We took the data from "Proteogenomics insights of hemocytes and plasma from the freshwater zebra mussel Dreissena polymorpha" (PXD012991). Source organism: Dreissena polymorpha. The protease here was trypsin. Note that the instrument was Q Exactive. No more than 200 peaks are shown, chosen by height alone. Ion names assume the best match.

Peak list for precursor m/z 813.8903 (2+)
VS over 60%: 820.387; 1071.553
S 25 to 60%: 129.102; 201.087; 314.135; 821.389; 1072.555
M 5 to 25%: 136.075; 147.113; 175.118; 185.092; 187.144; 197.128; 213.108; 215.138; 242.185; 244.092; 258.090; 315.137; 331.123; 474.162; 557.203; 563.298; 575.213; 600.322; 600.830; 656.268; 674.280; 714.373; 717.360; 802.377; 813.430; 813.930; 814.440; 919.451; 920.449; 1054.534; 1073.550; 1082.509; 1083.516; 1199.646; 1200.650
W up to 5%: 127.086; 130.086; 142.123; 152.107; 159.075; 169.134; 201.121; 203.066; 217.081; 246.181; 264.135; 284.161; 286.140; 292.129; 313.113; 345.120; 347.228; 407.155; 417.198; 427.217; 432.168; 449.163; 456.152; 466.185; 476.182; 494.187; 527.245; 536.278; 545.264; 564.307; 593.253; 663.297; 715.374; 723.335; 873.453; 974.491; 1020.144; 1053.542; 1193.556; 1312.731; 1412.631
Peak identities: 147.11 y1 | 246.18 y2 | 347.23 y3 | 563.30 y5 | 723.34 y6 | 820.39 y7 | 919.45 y8 | 1082.51 y9 | 663.30 y11++ | 1412.63 y12 | 215.14 b2 | 417.20 b4 | 545.26 b5 | 129.10 y1-H2O | 130.09 y1-NH3 | 802.38 y7-H2O | 1193.56 y10-NH3 | 197.13 b2-H2O | 284.16 b3-H2O | 527.25 b5-H2O | 187.14 a2 | 313.11 internal SDQ-H2O | 331.12 internal SDQ | 345.12 internal PC[Carbamidomethyl]S | 407.16 internal DQY | 432.17 internal TSDQ | 474.16 internal PC[Carbamidomethyl]SE | 494.19 internal SDQY | 575.21 internal PC[Carbamidomethyl]SET | 674.28 internal PC[Carbamidomethyl]SETV | 136.08 imm Y | 564.31 y5 iso1 | 821.39 y7 iso1 | 920.45 y8 iso1 | 1083.52 y9 iso1
Rank 1: LTSDQYVPC[Carbamidomethyl]SETVK
Assignment confidence: 99%
Mods: carbamidomethylation on C9
Molecular formula: C69H111N17O26S
Precursor error: +3.3 ppm
Share of listed intensity explained: 42%
Precursor neutral mass: 1625.766 Da
Stretches of unproven order: L1-T2, S10-E11